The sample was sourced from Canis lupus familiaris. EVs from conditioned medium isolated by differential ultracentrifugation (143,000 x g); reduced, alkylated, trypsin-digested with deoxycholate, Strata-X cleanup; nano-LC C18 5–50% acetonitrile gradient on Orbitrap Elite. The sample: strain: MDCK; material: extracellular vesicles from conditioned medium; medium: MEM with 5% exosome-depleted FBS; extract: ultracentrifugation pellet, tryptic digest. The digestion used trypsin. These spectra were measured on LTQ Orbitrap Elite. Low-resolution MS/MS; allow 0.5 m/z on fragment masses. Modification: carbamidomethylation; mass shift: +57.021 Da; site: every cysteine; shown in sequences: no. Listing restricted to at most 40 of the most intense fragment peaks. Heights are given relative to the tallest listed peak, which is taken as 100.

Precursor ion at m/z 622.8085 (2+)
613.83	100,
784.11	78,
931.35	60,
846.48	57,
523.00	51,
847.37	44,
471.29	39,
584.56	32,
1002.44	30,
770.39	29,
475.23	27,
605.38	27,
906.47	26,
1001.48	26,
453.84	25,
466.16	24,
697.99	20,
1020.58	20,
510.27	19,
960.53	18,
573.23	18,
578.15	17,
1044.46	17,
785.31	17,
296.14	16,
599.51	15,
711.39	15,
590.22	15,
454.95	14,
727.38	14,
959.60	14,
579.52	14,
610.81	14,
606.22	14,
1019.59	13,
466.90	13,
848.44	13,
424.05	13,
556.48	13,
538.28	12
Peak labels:
475.23: y_4+
590.22: y_5+
727.38: y_6+
931.35: y_8+
1044.46: y_9+
523.00: y_9++
770.39: b_7+
1001.48: b_9+
296.14: b_3-H2O+
466.16: y_8++ or b_8++
573.23: y_5-NH3+ or y_10++
613.83: precursor-H2O++
Proposed sequence: VTIFGHDCAPK (0.99)
Modified residues: only the fixed ones
Calculated mass: 1243.6019 Da
Share of listed intensity explained: 38%
Measured neutral mass: 1243.602 Da
Residues whose order the peaks leave open: V1-T2, F4-G5, C8-A9, P10-K11